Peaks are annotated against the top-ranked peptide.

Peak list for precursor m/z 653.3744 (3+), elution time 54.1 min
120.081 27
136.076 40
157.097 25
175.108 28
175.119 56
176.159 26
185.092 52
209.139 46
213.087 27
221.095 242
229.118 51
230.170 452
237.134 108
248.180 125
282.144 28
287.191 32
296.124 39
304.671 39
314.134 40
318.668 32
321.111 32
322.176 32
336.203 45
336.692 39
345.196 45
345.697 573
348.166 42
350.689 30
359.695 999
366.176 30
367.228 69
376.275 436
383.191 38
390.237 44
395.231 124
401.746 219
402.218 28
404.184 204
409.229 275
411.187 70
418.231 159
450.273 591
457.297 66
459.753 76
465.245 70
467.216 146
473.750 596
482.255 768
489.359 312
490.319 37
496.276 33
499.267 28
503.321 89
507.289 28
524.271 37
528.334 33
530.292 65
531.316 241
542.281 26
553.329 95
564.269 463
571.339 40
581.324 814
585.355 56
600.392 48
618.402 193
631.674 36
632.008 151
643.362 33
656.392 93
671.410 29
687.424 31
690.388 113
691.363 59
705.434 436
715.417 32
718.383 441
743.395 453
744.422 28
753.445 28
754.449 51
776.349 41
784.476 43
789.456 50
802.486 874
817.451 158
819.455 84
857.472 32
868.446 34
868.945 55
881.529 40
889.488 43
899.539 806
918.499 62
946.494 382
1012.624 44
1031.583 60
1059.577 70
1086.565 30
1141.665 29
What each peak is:
157.097 internal-PS-CO
185.092 internal-PS
209.139 internal-VH-CO
229.118 internal-VE
230.170 tag ion
237.134 internal-VH
282.144 internal-PPS
296.124 internal-PSE-H2O
314.134 internal-PSE
336.203 internal-VHV
348.166 internal-HVE-H2O
350.689 b4-H2O(2+)
359.695 b4(2+)
366.176 internal-HVE
367.228 b1
376.275 y1
395.231 internal-LPPS
401.746 y5(2+)
409.229 b5(2+)
411.187 internal-PPSE
450.273 y6(2+)
465.245 internal-VHVE
473.750 b6(2+)
482.255 b2
489.359 y2
524.271 internal-PPSEL
530.292 b7(2+)
553.329 a3
571.339 y8(2+)
581.324 b3
600.392 y3-H2O
618.402 y3
687.424 y4-H2O
690.388 a4
705.434 y4
718.383 b4
784.476 y5-H2O
789.456 a5
802.486 y5
817.451 b5
881.529 y6-H2O
899.539 y6
918.499 a6
946.494 b6
1012.624 y7
1031.583 a7
1059.577 b7
1141.665 y8
Putative peptide: (+229.16)-HDVHVELPPSELK(+229.16) (almost certain)
Molecular formula: C83[13C]8H146N20[15N]2O25
Precursor mass error: -1.3 ppm
Matched intensity: 70%
Bond coverage: 12 of 12
Measured neutral mass: 1957.101 Da
Residues the ladder does not order: none

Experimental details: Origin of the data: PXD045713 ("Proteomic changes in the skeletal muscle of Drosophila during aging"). The biological source of the sample is Drosophila melanogaster. Recorded for this sample: run type: fraction series; strain: w1118; material: thorax (skeletal muscle), male; mixed conditions: age 1 week and 8 weeks; fraction: 9. The proteins were cleaved with trypsin. Run on Orbitrap Fusion, fragmented with HCD.